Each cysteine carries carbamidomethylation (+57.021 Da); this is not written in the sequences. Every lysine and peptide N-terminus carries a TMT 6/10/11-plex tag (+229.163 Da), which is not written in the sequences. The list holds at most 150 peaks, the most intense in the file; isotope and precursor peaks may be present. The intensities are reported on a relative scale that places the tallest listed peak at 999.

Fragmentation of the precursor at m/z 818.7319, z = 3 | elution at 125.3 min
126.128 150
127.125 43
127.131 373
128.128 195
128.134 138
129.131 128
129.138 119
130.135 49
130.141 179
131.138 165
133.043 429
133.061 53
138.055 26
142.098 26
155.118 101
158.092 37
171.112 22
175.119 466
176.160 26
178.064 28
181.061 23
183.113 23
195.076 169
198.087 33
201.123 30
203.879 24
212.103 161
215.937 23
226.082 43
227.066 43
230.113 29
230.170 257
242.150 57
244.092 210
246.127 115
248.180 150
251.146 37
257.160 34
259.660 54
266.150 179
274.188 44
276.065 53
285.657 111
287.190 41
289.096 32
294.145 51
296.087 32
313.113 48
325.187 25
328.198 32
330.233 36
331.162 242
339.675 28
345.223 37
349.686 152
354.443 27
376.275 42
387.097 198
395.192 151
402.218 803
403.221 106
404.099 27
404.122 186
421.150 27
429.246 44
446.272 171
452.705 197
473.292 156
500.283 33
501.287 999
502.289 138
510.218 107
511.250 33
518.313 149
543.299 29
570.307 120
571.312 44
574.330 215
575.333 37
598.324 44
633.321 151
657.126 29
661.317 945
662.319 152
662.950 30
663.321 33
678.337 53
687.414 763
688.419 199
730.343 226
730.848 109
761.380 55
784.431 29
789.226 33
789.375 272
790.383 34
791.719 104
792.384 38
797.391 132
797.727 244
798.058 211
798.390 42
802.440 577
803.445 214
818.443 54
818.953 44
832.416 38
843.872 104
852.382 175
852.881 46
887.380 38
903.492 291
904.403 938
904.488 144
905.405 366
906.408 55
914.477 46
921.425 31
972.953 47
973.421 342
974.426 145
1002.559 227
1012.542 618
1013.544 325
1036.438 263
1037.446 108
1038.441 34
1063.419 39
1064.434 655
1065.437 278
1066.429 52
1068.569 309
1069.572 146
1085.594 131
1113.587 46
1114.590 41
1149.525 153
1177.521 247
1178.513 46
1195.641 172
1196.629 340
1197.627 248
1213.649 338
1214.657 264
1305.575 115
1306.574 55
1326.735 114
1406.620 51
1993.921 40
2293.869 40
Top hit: GDVCQDCIQM(ox)VTDIQTAVR, probability 90%
Modifications: oxidation on M10 | Chemical formula: C96[13C]4H169N28[15N]O36S3 | Theoretical neutral mass: 2453.1552 Da | Explained intensity: 68% | Cleavages seen: 18 of 18 | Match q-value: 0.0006 | Protein: Prosaposin (PSAP, P07602) | Location: 195-213 | Observed mass: 2453.174 Da | Termini: one end was not made by the enzyme
Annotated peaks: 501.287 = b3, 661.317 = b4, 904.403 = b6, 402.218 = b2, 687.414 = y6, 1064.434 = b7, 802.440 = y7, 175.119 = y1, 133.043 = imm(C(cam)), 127.131 = reporter, 905.405 = b6 M+1, 1213.649 = y11-CH4SO, 903.492 = y8, 1065.437 = b7 M+1, 789.375 = b5, 1214.657 = y11-CH4SO M+1, 1036.438 = a7, 230.170 = intact tag, 1177.521 = b8, 797.727 = precursor-CH4SO 3+ M+1, 1002.559 = y9, 574.330 = y5, 803.445 = y7 M+1, 798.058 = precursor-CH4SO 3+ M+2, 244.092 = int QD, 688.419 = y6 M+1, 128.128 = reporter, 404.122 = int CQD, 130.141 = reporter, 446.272 = y4, 131.138 = reporter, 212.103 = int QT-H2O, 473.292 = a3, 1149.525 = a8, 662.319 = b4 M+1, 633.321 = a4, 126.128 = reporter, 904.488 = y8 M+1, 128.134 = reporter, 502.289 = b3 M+1, 797.391 = precursor-CH4SO 3+, 1085.594 = y10-CH4SO, 129.131 = reporter, 129.138 = reporter, 1305.575 = b9, 1326.735 = y12-CH4SO, 1037.446 = a7 M+1, 403.221 = b2 M+1, 242.150 = int IQ, 761.380 = a5, 906.408 = b6 M+2, 1306.574 = b9 M+1, 276.065 = int DC, 130.135 = reporter, 429.246 = y4-NH3, 274.188 = y2, 127.125 = reporter, 798.390 = precursor-CH4SO 3+ M+3, 287.190 = b1, 887.380 = b6-NH3, 158.092 = y1-NH3, 575.333 = y5 M+1, 345.223 = y3, 257.160 = y2-NH3, 790.383 = b5 M+1, 1038.441 = a7 M+2, 663.321 = b4 M+2, 328.198 = y3-NH3, 289.096 = int CQ, 201.123 = int VT, 784.431 = y7-H2O, 230.113 = int QT, 183.113 = int VT-H2O, 171.112 = int AV

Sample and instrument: Source organism: Homo sapiens. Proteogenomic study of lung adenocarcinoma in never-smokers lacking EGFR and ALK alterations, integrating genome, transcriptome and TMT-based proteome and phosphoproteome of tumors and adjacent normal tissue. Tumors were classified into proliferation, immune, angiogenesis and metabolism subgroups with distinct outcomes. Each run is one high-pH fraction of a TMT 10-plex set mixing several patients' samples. Sample conditions: material: lung tissue; clinical group: never-smoker lung adenocarcinoma without EGFR or ALK alteration; extract: tryptic peptides, high-pH reversed-phase fraction, global proteome; fraction: 2. The protein sample was treated with trypsin for digestion. Data were collected with HCD fragmentation on Q Exactive.